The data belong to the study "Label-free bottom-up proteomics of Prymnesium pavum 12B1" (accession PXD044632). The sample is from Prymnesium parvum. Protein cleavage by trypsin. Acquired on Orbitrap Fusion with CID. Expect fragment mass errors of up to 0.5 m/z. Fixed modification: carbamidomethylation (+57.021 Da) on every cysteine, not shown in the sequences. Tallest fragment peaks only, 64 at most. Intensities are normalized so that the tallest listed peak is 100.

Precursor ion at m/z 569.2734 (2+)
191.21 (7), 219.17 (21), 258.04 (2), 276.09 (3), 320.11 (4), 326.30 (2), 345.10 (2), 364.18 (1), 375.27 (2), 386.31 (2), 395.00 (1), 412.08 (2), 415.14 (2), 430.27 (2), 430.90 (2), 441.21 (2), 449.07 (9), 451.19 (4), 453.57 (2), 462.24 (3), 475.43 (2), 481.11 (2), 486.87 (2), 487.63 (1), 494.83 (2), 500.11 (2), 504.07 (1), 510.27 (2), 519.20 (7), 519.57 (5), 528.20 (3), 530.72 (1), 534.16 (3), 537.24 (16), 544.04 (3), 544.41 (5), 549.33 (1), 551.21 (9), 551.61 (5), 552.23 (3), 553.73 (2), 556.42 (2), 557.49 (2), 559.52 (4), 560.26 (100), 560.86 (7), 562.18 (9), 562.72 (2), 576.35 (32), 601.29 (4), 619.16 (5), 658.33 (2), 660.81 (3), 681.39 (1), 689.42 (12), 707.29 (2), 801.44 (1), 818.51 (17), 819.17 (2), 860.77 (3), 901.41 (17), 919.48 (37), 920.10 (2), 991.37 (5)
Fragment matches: y2 276.09, y4 462.24, y5 519.20, y6 576.35, y7 689.42, y8 818.51, y9 919.48, b2 219.17, b3 320.11, b4 449.07, b5 562.18, b6 619.16, b10 991.37, y2-H2O 258.04, y9-H2O 901.41, b6-H2O 601.29, b7-H2O 658.33, a2 191.21, parent-H2O++ 560.26
Best candidate: M[Oxidation]ATELGGSVEK 0.99
PTMs: oxidation on M1
Formula: C46H80N12O19S
Theoretical neutral mass: 1136.5383 Da
Precursor neutral mass: 1136.532 Da